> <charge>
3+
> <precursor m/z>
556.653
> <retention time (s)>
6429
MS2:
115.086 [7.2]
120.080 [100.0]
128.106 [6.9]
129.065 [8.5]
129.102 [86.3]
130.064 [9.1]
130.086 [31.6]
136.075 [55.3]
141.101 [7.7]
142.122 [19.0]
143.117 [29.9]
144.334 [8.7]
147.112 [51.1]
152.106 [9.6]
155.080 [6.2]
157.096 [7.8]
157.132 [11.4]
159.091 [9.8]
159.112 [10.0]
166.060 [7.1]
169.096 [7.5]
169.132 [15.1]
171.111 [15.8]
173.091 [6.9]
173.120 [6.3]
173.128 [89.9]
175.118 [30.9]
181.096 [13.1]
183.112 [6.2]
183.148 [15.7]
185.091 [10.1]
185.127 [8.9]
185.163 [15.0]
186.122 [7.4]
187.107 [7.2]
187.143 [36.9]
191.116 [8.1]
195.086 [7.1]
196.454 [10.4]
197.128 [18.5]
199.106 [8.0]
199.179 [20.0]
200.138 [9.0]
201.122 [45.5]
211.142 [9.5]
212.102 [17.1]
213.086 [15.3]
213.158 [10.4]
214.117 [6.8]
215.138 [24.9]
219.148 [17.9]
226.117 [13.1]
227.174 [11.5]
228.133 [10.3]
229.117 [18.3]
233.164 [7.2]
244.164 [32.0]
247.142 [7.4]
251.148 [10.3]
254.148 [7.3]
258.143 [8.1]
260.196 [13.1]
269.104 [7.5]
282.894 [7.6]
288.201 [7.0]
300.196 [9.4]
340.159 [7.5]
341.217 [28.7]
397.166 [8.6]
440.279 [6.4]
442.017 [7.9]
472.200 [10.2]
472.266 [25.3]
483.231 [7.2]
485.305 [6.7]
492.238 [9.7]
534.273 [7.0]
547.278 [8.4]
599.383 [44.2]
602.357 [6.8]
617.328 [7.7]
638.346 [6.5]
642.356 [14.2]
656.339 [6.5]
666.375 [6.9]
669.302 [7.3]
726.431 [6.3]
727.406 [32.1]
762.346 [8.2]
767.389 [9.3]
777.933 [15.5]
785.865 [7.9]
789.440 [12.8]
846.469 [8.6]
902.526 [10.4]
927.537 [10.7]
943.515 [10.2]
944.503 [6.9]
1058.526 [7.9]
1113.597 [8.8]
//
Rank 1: LTGINEIVRPFSPPK
Certainty: secure
Theoretical neutral mass: 1666.9406 Da
Bonds covered: 7 of 14
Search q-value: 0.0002
Species: Sparus aurata
Fragment matches:
* 120.08 = Imm-F
* 129.10 = y1-18
* 130.09 = y1-17
* 147.11 = y1
* 171.11 = y3(2+)
* 187.14 = a2
* 197.13 = b2-18
* 215.14 = b2
* 244.16 = y2
* 254.15 = b3-18
* 341.22 = y3
* 642.36 = y11(2+)
* 727.41 = y13(2+)
* 777.93 = y14(2+)
* 927.54 = y8

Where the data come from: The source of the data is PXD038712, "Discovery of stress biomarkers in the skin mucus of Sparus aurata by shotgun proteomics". The origin of the sample is Sparus aurata. Experimental condition: material: skin mucus; treatment: repeated net-handling. Protein cleavage by trypsin. Mass spectrometer used: Q Exactive.